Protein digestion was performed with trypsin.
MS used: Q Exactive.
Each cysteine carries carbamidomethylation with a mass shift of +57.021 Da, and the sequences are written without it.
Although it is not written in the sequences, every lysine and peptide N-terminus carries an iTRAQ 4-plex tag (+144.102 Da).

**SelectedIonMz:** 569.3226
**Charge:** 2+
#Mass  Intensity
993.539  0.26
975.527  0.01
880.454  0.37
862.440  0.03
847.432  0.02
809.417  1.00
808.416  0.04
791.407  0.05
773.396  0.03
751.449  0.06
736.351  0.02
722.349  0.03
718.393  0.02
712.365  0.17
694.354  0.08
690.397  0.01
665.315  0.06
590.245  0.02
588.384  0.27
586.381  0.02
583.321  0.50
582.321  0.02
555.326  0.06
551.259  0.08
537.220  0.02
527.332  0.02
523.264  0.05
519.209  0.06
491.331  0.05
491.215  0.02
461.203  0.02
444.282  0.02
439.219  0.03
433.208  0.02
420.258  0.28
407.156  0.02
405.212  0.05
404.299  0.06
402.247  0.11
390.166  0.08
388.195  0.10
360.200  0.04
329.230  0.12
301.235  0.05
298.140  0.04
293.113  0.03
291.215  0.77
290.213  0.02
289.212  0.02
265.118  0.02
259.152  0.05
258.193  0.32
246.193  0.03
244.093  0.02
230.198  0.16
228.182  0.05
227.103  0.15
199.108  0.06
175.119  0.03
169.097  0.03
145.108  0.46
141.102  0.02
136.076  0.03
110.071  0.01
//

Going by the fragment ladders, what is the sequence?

With a charge of 2+, the precursor at m/z 569.3226 amounts to 1136.631 Da as a neutral molecule.

Reading from the C-terminal end, the y series starts at water plus a proton (19.018):
y1 291.215: +272.197 = K(+144.10)
y2 420.258: +129.043 = E
y3 583.321: +163.063 = Y
y4 712.365: +129.044 = E
y5 809.417: +97.052 = P
y6 880.454: +71.037 = A
Going from the last y ion to the whole peptide (MH+): 257.18 = L/I with the terminal +144.10

Take a proton (1.007) as the start and read the b series from the N-terminus:
b1 258.193: +257.186 = L/I with the terminal +144.10
b2 329.230: +71.037 = A
b4 555.326: +226.096 = perhaps E + P (order unknown)
b5 718.393: +163.067 = Y
b6 847.432: +129.039 = E
Last b -> MH+ - H2O (whole peptide): 272.20 = K(+144.10)

The match is LAPEYEK (calculated mass 1136.632 Da). Caveat: nothing in these steps tells L from I.

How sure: 99%
Peak assignments: 136.076 is Imm-Y, 141.102 is internal-AP-28, 145.108 is tag ion, 169.097 is internal-AP, 199.108 is internal-PE-28, 227.103 is internal-PE, 230.198 is a1, 258.193 is b1, 265.118 is internal-EY-28, 291.215 is y1, 293.113 is internal-EY, 298.140 is internal-APE, 301.235 is a2, 329.230 is b2, 390.166 is internal-PEY, 402.247 is y2-18, 405.212 is y5^2+, 420.258 is y2, 461.203 is internal-APEY, 519.209 is internal-PEYE, 527.332 is a4, 555.326 is b4, 583.321 is y3, 690.397 is a5, 694.354 is y4-18, 712.365 is y4, 718.393 is b5, 791.407 is y5-18, 809.417 is y5, 847.432 is b6, 862.440 is y6-18, 880.454 is y6